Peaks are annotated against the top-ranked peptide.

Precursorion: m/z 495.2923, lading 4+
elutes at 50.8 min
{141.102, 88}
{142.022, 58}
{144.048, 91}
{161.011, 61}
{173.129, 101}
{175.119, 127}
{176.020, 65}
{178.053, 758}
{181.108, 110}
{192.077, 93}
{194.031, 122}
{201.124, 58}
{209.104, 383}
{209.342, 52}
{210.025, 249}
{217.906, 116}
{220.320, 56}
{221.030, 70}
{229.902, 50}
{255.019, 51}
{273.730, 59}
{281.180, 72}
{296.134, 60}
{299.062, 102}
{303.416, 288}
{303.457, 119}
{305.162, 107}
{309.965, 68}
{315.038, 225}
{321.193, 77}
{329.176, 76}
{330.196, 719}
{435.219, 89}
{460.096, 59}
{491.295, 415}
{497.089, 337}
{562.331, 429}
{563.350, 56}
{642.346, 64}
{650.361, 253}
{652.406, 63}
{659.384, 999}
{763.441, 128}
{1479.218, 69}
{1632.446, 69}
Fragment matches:
y1 +R: 175.12
y4 +SKT: 491.30
y5 +A: 562.33
y6 +P: 659.38
y6^2: 330.20
b2 +AH: 209.10
b3 +S: 296.13
b6 +IQI: 650.36
b7 +I: 763.44
y6-18^2: 321.19
a2: 181.11
SI-28 internal: 173.13
SI internal: 201.12
Matches:
- AHSIQIIKVESIPASKTR 90%
PTMs: none
Molecular formula: C87H152N26O26
Calculated monoisotopic mass: 1977.1371 Da
Mass error: +1.5 ppm
Bonds covered: 8 of 17
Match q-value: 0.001
Protein: 60S ribosomal protein L18a (Dvir\GJ20900, B4LQ31)
Residues: 121-138
Observed mass: 1977.140 Da

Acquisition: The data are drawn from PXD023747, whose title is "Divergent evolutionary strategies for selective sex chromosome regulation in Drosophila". Sample species: Drosophila virilis. Experimental condition: treatment: FLAG-only control pull-down; extract: anti-FLAG affinity purification, on-bead tryptic digest. Peptides were produced with trypsin as the protease. For these measurements the instrument was Q Exactive HF and fragmentation was done by HCD.